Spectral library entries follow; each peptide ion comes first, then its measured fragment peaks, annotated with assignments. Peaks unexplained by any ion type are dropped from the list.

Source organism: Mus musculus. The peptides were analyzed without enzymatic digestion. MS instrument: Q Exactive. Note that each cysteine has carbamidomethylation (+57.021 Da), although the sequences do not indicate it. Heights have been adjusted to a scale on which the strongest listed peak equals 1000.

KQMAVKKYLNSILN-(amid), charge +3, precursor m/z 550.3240
* 101.071/56 (imm Q)
* 104.053/42 (imm M)
* 115.050/152 (y1-NH3)
* 120.080/189 (b2-H2O++)
* 132.076/294 (y1)
* 136.075/210 (imm Y)
* 173.128/129 (int(SI-CO))
* 183.112/58 (int(SI-H2O))
* 201.123/72 (int(SI))
* 202.082/39 (int(NS))
* 228.133/210 (y2-NH3)
* 239.149/68 (b2-H2O)
* 240.133/108 (b2-NH3)
* 245.159/62 (y2)
* 257.160/45 (b2)
* 315.164/42 (int(LNS))
* 388.199/42 (b3)
* 459.235/58 (b4)
* 558.303/145 (b5)
* 686.393/90 (b6)
* 693.896/65 (b12-H2O++)
* 750.436/44 (b13-H2O++)
* 1090.632/101 (b9)
* 1204.688/123 (b10)
* 1273.694/269 (b11-H2O)
* 1291.715/652 (b11)
* 1376.802/757 (a12)
* 1387.780/406 (b12-NH3)
* 1404.798/1000 (b12)
* 1489.891/96 (a13)
* 1500.854/71 (b13-NH3)
* 1502.831/57 (y13-H2O)
* 1517.881/525 (b13)
P(correct): 99%

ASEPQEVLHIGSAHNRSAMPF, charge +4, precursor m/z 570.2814
* 102.055/305 (imm E)
* 104.053/97 (imm M)
* 110.071/215 (imm H)
* 120.081/443 (imm F)
* 131.081/147 (a2)
* 141.066/173 (b2-H2O)
* 159.076/154 (b2)
* 166.086/69 (y1)
* 263.138/690 (y2)
* 270.108/160 (b3-H2O)
* 355.161/62 (int(EPQ))
* 1174.543/59 (y11)
* 1287.611/109 (y12)
* 1424.674/92 (y13)
* 1636.818/76 (y15)
* 1708.849/100 (b16-H2O)
* 1765.868/201 (y16)
* 1876.904/151 (y17-NH3)
* 1893.929/97 (y17)
* 1990.977/1000 (y18)
P(correct): 99%